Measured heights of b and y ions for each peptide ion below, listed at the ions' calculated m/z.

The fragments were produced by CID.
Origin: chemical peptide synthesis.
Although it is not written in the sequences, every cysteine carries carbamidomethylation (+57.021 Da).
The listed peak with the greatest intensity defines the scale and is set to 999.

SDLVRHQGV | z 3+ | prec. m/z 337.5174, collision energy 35
118.086 10 [y1]
175.108 90 [y2]
203.066 190 [b2]
286.164 10 [b5^2+]
298.667 50 [y5^2+]
303.166 30 [y3]
316.150 30 [b3]
348.201 120 [y6^2+]
354.693 40 [b6^2+]
404.743 999 [y7^2+]
418.722 10 [b7^2+]
447.233 100 [b8^2+]
462.257 370 [y8^2+]

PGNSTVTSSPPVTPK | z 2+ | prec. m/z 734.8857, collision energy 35
244.166 110 [y2]
269.124 100 [b3]
345.213 150 [y3]
356.156 80 [b4]
457.204 50 [b5]
541.334 50 [y5]
556.273 120 [b6]
557.311 20 [y11^2+]
638.387 659 [y6]
657.320 70 [b7]
657.849 20 [y13^2+]
725.419 569 [y7]
744.352 20 [b8]
812.451 370 [y8]
831.384 130 [b9]
913.499 999 [y9]
928.437 10 [b10]
1012.567 410 [y10]
1113.615 140 [y11]
1124.558 150 [b12]
1200.647 60 [y12]
1225.606 230 [b13]
1314.690 20 [y13]
1371.711 20 [y14]

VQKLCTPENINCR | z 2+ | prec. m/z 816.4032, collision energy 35
335.150 40 [y2]
356.229 70 [b3]
403.185 10 [y6^2+]
449.193 160 [y3]
451.711 100 [y7^2+]
469.313 280 [b4]
502.235 20 [y8^2+]
562.277 70 [y4]
582.250 20 [y9^2+]
592.311 20 [b10^2+]
629.344 170 [b5]
638.792 20 [y10^2+]
649.332 10 [b11^2+]
676.320 210 [y5]
702.840 809 [y11^2+]
729.347 30 [b12^2+]
730.392 300 [b6]
766.869 60 [y12^2+]
805.362 30 [y6]
902.415 999 [y7]
956.487 80 [b8]
1003.463 490 [y8]
1070.530 20 [b9]
1163.493 829 [y9]
1183.614 80 [b10]
1276.577 480 [y10]
1297.657 20 [b11]
1404.672 100 [y11]
1457.688 20 [b12]

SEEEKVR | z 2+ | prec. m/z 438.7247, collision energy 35
175.119 204 [y1]
217.082 440 [b2]
266.166 21 [y4^2+]
274.187 226 [y2]
330.687 290 [y5^2+]
346.124 118 [b3]
395.209 161 [y6^2+]
402.282 398 [y3]
475.167 97 [b4]
531.325 580 [y4]
603.262 21 [b5]
660.367 999 [y5]
702.330 107 [b6]

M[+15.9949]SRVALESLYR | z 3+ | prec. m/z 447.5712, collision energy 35
175.119 100 [y1]
226.137 20 [y3^2+]
235.075 20 [b2]
245.626 20 [b4^2+]
269.653 140 [y4^2+]
281.144 130 [b5^2+]
334.174 120 [y5^2+]
338.182 999 [y2]
391.176 220 [b3]
402.208 979 [b7^2+]
426.235 629 [y7^2+]
451.266 100 [y3]
475.769 20 [y8^2+]
490.244 40 [b4]
502.266 130 [b9^2+]
538.298 919 [y4]
553.819 30 [y9^2+]
561.281 390 [b5]
583.797 40 [b10^2+]
597.336 80 [y10^2+]
667.341 400 [y5]
674.365 300 [b6]
780.425 70 [y6]
803.408 90 [b7]
890.440 30 [b8]

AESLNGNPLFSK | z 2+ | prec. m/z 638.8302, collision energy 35
201.087 120 [b2]
234.145 220 [y2]
288.119 130 [b3]
381.213 370 [y3]
401.203 70 [b4]
438.732 40 [y8^2+]
494.297 30 [y4]
495.274 50 [y9^2+]
515.246 150 [b5]
538.790 619 [y10^2+]
572.267 30 [b6]
591.350 679 [y5]
603.312 480 [y11^2+]
686.310 100 [b7]
705.393 160 [y6]
762.414 649 [y7]
876.457 999 [y8]
896.447 160 [b9]
989.541 180 [y9]
1043.516 240 [b10]
1076.573 490 [y10]
1130.548 80 [b11]

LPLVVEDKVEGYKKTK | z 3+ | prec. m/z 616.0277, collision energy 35
211.144 118 [b2]
248.160 15 [y2]
324.228 73 [b3]
362.721 29 [y6^2+]
376.255 15 [y3]
423.297 88 [b4]
427.243 15 [y7^2+]
476.777 44 [y8^2+]
497.303 15 [b9^2+]
504.350 29 [y4]
522.365 59 [b5]
540.824 162 [y9^2+]
561.824 44 [b10^2+]
590.335 59 [b11^2+]
598.338 235 [y10^2+]
651.408 29 [b6]
662.859 118 [y11^2+]
667.414 15 [y5]
671.866 29 [b12^2+]
712.393 411 [y12^2+]
724.435 88 [y6]
735.914 29 [b13^2+]
761.927 749 [y13^2+]
766.435 73 [b7]
799.961 88 [b14^2+]
818.469 999 [y14^2+]
850.485 88 [b15^2+]
853.478 59 [y7]
866.996 352 [y15^2+]
894.529 44 [b8]
952.546 29 [y8]
1122.641 29 [b10]